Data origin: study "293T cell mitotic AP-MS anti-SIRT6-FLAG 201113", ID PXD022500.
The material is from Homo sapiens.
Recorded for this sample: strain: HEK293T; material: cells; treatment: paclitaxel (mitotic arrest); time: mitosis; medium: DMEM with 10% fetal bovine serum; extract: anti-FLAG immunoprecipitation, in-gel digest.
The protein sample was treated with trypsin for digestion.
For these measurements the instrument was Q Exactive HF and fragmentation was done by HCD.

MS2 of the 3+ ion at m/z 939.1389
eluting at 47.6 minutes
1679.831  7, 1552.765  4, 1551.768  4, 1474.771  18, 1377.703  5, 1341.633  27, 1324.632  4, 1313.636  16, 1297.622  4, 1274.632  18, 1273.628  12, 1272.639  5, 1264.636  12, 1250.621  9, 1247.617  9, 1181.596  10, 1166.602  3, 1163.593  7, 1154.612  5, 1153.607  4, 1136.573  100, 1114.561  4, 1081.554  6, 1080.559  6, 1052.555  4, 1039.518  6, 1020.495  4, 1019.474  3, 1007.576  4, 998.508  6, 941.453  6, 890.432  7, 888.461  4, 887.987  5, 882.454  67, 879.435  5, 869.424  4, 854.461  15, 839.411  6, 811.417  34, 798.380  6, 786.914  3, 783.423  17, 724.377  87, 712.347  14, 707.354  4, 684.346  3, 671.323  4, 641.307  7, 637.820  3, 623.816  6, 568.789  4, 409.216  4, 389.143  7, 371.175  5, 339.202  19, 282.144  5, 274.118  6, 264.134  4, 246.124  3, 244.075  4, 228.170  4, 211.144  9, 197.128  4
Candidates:
  RANNNAAVAPTTC[Carbamidomethyl]PLQPVTDPFAFSR | 0.99
Mods: carbamidomethylation on C13; Elemental formula: C122H191N37O38S; Precursor error: +2.7 ppm; Explained intensity: 78%; Backbone bonds with an ion: 14 of 25; Species: Homo sapiens; Neutral mass: 2814.395 Da
Marked peaks: 197.128 [PV internal], 211.144 [PL internal], 339.202 [PLQ internal], 371.175 [C[Carbamidomethyl]PL internal], 409.216 [y3], 568.789 [y10++], 623.816 [y11-H2O++], 641.307 [b6], 671.323 [b13++], 707.354 [y6-NH3], 712.347 [b7], 724.377 [y6], 783.423 [a8], 811.417 [b8], 839.411 [y7], 854.461 [a9], 882.454 [b9], 1039.518 [y9], 1052.555 [a11], 1080.559 [b11], 1081.554 [b11 13C], 1114.561 [y21-H2O++], 1136.573 [y10], 1153.607 [a12], 1154.612 [a12 13C], 1163.593 [b12-H2O], 1181.596 [b12], 1247.617 [y11-NH3], 1264.636 [y11], 1313.636 [a13], 1341.633 [b13], 1377.703 [y12], 1474.771 [y13], 1551.768 [b15], 1552.765 [b15 13C], 1679.831 [b16]